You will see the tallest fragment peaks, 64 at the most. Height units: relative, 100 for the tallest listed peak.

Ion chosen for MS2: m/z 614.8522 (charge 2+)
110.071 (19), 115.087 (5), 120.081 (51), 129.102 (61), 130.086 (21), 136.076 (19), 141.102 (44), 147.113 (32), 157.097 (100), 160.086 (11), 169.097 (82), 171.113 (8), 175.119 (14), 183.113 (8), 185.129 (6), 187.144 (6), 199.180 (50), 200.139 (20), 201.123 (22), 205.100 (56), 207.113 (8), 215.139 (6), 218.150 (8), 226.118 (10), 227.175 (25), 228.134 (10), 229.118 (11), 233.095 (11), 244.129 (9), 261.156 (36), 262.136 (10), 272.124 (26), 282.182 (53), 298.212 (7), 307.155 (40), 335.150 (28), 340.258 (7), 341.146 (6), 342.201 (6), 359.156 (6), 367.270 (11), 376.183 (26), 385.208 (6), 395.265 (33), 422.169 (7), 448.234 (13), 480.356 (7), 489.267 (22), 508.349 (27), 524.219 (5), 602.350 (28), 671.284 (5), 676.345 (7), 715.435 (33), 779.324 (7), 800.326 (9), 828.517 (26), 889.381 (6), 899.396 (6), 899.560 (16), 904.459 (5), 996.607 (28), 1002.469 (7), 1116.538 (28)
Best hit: TMPAILLIDNK [99%]
Modifications: none
Theoretical neutral mass: 1227.6897 Da
Error: +0.1 ppm
Cleavages seen: 9 of 10
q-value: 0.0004
Precursor neutral mass: 1227.690 Da
Stretches of unproven order: T1-M2
Fragment matches:
129.10  y1-H2O
130.09  y1-NH3
147.11  y1
205.10  a2
233.10  b2
244.13  y2-NH3
261.16  y2
282.18  int PAI
298.21  int AIL
340.26  int ILL
342.20  int LID
359.16  y3-NH3
376.18  y3
395.27  int PAIL
489.27  y4
508.35  int PAILL
602.35  y5
715.44  y6
828.52  y7
899.56  y8
996.61  y9

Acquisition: Species in the dataset: Spodoptera frugiperda and Trichoplusia ni. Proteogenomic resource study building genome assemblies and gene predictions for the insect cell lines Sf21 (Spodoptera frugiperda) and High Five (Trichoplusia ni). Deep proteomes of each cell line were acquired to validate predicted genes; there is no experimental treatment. Experimental condition: strain: Sf21; material: cells; extract: tryptic peptides, high pH reversed-phase prefractionated; method: MaxQuant Andromeda peak list, HCD FTMS. Protein digestion was performed with trypsin. Note that fragments of known charge are reported as if singly charged.